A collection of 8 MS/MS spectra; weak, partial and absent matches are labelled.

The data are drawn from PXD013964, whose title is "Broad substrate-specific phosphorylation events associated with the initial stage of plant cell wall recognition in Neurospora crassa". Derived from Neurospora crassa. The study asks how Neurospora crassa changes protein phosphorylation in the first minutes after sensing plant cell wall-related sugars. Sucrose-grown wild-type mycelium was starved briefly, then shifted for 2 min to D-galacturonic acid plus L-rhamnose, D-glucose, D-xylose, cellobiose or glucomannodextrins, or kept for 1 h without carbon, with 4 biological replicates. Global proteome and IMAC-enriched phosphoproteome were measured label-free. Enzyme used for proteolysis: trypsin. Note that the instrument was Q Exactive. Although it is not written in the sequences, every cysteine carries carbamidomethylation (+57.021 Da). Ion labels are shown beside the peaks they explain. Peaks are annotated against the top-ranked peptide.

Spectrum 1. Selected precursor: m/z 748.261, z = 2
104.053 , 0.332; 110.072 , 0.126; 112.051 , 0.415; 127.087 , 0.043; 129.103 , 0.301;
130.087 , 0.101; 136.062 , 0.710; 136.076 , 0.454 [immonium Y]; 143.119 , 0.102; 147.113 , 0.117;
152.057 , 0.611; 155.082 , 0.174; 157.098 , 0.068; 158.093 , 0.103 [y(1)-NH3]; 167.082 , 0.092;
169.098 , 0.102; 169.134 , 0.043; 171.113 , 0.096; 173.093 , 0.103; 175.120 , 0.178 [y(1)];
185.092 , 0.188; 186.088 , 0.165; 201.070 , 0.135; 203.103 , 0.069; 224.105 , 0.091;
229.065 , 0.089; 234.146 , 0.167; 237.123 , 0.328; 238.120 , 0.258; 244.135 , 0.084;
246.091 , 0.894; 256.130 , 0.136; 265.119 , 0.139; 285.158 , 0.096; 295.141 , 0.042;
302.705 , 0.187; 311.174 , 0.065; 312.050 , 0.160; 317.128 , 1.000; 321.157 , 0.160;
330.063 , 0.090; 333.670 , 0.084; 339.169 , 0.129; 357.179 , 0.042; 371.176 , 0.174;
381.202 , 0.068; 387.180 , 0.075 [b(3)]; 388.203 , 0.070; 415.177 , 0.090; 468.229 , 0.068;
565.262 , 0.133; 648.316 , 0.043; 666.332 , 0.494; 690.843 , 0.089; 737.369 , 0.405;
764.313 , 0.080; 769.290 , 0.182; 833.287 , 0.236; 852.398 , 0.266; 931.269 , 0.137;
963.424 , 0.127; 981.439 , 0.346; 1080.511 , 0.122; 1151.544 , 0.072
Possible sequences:
* KEEADDFY[Phospho]Y[Phospho]R, probability 0.60

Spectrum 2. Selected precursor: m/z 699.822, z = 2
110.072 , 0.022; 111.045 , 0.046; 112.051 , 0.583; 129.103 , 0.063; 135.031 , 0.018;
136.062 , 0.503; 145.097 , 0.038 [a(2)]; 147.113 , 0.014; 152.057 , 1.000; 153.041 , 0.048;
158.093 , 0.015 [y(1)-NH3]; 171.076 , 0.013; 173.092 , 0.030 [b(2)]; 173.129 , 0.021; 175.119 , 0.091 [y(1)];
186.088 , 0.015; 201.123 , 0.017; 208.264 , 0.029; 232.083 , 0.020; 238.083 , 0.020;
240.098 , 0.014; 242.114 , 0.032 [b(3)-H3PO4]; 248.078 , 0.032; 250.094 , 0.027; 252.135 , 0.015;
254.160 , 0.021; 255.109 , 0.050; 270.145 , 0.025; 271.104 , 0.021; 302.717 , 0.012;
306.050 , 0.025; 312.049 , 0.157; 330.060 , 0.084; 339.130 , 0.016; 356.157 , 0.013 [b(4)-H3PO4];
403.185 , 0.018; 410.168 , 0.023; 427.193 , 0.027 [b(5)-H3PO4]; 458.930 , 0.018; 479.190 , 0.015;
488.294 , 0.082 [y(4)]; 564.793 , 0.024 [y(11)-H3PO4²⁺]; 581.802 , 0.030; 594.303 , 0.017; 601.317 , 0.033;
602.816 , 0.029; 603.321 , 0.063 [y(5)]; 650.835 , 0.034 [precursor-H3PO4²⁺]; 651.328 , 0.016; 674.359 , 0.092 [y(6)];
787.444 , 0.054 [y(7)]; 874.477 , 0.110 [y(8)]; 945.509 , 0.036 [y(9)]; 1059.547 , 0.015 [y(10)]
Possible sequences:
* TAS[Phospho]NASLADANKR, probability 0.98
Molecular formula: C52H92N19O24P

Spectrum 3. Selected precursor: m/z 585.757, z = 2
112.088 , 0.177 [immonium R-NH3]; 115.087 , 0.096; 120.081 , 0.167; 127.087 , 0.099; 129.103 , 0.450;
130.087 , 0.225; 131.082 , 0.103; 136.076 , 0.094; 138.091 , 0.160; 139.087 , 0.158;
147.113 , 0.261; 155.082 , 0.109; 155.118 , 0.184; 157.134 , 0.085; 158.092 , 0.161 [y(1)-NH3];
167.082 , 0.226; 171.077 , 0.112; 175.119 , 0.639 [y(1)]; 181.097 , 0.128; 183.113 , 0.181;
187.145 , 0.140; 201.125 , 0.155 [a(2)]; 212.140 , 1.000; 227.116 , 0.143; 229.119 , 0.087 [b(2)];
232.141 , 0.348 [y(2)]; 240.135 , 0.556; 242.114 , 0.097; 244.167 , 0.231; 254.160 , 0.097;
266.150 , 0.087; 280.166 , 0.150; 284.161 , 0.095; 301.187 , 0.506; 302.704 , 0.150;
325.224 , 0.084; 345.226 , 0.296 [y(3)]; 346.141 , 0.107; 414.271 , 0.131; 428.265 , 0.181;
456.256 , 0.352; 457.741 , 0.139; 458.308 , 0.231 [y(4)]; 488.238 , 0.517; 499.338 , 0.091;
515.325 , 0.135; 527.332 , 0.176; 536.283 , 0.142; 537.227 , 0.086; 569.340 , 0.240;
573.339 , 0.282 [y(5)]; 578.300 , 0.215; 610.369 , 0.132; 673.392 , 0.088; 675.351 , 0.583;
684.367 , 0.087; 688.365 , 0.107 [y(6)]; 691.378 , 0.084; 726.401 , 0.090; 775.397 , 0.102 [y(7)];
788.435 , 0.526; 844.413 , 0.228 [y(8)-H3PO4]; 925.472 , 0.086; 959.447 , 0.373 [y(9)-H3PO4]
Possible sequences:
* LDS[Phospho]SDDILGR, probability 0.95
Molecular formula: C44H76N13O22P

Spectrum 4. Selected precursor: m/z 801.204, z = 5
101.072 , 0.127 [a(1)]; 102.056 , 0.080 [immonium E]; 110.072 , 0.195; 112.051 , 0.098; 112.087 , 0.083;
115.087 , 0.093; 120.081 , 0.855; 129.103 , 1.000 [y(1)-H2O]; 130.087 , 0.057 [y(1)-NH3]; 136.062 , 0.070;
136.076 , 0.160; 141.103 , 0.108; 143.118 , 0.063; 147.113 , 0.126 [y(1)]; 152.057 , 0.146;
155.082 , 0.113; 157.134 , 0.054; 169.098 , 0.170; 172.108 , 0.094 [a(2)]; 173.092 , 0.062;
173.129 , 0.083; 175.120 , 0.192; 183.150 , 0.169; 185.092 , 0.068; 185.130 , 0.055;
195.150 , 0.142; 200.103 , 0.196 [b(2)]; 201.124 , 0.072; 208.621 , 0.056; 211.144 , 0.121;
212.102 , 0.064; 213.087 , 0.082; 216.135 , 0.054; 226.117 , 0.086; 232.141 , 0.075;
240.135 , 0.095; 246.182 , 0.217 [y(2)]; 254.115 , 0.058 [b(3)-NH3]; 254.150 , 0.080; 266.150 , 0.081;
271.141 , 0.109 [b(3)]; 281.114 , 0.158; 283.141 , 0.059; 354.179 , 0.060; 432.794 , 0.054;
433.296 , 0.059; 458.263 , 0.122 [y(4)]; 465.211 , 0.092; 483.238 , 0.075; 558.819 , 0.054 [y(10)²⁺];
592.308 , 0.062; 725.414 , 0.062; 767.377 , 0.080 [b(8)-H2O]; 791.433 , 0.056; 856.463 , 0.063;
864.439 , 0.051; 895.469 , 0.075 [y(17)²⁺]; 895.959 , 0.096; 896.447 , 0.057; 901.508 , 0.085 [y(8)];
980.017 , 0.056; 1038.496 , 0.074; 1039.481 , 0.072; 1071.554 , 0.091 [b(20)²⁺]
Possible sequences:
* QAAQTVADVKS[Phospho]PVQQTKPSPAPTSTTADSKVESKPDVK, probability 0.30
* QAAQT[Phospho]VADVKSPVQQTKPSPAPTSTTADSKVESKPDVK, probability 0.20
The fragments leave the site open.

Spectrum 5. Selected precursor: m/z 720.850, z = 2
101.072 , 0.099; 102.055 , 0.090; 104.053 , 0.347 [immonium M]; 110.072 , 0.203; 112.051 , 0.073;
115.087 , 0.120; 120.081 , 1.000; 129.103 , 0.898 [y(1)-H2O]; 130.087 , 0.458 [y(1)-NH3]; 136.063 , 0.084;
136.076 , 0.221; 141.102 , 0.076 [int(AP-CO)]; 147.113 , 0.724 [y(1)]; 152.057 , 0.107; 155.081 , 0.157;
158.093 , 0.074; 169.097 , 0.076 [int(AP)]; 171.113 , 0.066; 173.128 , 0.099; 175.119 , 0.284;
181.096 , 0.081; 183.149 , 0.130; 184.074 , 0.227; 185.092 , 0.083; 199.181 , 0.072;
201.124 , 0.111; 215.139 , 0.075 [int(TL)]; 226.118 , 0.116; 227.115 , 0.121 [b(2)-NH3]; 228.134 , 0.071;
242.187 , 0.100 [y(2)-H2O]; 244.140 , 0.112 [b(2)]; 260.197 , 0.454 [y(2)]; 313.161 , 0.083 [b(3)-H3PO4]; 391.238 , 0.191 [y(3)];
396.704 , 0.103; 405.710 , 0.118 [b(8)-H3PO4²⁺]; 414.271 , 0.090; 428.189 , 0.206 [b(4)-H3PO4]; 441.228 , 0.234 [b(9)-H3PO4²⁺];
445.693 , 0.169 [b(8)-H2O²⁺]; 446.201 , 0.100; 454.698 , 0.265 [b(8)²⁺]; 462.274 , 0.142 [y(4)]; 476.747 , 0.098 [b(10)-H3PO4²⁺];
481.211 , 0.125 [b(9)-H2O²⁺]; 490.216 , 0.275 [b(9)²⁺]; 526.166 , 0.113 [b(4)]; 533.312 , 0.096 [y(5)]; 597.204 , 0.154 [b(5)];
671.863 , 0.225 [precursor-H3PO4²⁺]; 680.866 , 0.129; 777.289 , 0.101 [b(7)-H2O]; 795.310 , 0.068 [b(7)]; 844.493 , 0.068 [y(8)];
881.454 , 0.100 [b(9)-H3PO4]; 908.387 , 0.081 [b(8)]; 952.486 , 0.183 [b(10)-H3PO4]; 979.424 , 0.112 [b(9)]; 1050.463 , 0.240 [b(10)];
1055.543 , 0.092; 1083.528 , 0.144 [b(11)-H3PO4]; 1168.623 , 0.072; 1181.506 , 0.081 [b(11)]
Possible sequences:
* SRS[Phospho]DAPTLAAMLK, probability 0.99
Molecular formula: C57H102N17O22PS

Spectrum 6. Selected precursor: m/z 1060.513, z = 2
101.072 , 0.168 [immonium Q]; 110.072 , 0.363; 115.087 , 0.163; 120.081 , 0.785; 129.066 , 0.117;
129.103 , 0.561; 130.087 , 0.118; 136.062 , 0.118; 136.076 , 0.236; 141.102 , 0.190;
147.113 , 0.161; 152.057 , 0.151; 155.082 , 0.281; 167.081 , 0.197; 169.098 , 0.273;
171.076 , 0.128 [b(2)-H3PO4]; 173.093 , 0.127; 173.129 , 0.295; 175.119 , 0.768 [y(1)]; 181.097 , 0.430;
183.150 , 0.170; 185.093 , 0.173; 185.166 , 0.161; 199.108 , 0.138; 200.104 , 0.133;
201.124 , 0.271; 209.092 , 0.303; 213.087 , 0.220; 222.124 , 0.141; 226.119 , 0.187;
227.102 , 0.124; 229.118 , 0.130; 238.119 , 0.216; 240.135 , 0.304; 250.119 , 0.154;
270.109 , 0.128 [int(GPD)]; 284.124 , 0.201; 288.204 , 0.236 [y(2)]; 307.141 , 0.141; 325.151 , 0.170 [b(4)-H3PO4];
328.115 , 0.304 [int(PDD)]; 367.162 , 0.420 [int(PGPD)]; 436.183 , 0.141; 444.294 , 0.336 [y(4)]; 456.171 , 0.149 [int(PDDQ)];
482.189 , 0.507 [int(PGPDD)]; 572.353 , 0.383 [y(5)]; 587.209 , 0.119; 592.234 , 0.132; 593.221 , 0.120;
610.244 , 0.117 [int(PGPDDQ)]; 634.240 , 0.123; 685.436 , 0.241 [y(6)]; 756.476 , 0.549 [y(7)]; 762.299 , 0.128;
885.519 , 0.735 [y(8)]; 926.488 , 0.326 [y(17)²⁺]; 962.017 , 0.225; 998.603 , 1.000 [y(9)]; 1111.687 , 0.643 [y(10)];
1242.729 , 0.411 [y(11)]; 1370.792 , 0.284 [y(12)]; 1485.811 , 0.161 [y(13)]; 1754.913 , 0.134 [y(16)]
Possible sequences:
* ST[Phospho]PGPDDQMIIEAIQGVLR, probability 0.55
* S[Phospho]TPGPDDQMIIEAIQGVLR, probability 0.45
The fragments leave the site open.

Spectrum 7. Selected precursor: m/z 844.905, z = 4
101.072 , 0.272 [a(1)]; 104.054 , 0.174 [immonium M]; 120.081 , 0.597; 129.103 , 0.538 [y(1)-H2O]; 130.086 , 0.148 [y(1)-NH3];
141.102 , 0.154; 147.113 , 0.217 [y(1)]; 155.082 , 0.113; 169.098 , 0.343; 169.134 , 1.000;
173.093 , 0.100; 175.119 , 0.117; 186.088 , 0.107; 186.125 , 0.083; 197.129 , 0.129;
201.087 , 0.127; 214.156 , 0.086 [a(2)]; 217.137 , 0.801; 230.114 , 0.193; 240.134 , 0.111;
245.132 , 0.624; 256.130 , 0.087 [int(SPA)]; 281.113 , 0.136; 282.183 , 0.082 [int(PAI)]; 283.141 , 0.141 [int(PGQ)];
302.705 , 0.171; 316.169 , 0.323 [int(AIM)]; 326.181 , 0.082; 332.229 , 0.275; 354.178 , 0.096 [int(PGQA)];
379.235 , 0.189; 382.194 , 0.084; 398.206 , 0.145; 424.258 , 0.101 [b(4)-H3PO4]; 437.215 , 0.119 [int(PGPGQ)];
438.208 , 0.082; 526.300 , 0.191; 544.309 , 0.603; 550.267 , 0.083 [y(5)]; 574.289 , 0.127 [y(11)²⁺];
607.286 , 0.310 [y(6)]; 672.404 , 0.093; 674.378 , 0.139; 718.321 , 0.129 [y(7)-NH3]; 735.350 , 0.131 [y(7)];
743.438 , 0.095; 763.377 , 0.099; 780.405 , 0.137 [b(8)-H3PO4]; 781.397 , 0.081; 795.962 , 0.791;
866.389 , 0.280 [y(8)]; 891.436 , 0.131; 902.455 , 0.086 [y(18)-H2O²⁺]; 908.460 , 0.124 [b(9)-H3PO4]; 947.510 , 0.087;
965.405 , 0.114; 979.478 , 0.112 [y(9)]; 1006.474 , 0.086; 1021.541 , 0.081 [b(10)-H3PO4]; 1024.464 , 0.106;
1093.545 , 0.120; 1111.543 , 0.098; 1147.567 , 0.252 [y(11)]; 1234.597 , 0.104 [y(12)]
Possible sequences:
* QLS[Phospho]IGNGQQIPGPGQASQTSLSPAIMQGGSQMK, probability 0.45
* QLSIGNGQQIPGPGQAS[Phospho]QTSLSPAIMQGGSQMK, probability 0.20
* QLSIGNGQQIPGPGQASQTS[Phospho]LSPAIMQGGSQMK, probability 0.10
* QLSIGNGQQIPGPGQASQT[Phospho]SLSPAIMQGGSQMK, probability 0.10
The fragments leave the site open.

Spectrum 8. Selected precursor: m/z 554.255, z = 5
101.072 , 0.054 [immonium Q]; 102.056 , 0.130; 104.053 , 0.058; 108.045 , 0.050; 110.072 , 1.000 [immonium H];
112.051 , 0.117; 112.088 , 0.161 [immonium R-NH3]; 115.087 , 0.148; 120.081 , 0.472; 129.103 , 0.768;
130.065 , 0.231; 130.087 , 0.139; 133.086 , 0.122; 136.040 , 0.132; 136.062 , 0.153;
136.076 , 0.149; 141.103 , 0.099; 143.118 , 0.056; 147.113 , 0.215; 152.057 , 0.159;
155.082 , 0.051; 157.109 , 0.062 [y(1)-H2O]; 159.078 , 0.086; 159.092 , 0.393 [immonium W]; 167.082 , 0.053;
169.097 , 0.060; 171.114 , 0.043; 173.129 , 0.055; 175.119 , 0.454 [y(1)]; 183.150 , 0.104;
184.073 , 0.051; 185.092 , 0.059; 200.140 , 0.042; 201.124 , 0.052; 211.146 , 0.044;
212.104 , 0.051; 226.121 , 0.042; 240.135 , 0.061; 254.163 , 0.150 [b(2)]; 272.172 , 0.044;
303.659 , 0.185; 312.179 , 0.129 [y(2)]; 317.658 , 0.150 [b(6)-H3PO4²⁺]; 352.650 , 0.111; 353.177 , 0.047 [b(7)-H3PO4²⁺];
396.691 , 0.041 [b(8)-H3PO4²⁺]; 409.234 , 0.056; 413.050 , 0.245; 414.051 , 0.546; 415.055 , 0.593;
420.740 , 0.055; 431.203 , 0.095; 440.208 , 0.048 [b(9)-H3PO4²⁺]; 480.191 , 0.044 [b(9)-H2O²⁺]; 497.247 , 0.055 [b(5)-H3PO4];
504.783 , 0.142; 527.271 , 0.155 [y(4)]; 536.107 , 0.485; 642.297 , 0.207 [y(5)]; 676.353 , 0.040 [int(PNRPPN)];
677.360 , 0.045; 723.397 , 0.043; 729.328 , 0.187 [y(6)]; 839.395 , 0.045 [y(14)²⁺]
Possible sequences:
* RPS[Phospho]SSHASSLPNRPPNSWSDSQHR, probability 0.35
* RPSSS[Phospho]HASSLPNRPPNSWSDSQHR, probability 0.30
* RPSS[Phospho]SHASSLPNRPPNSWSDSQHR, probability 0.30
The fragments leave the site open.